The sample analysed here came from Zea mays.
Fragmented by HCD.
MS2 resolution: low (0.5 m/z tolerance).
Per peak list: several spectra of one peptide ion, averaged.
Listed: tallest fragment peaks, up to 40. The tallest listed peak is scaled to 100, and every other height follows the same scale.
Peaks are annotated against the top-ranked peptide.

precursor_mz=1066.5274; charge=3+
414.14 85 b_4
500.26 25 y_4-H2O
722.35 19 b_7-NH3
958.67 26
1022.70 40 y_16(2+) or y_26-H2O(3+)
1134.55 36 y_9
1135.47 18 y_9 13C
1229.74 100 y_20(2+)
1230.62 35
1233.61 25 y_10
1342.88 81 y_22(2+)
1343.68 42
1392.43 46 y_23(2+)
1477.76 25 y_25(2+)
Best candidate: NEGLVLLADEVYQEN(+0.98)IYVEDKPFHSFK, probability 0.45 or NEGLVLLADEVYQ(+0.98)ENIYVEDKPFHSFK, probability 0.25 or N(+0.98)EGLVLLADEVYQENIYVEDKPFHSFK, probability 0.20
The site of the modification is ambiguous.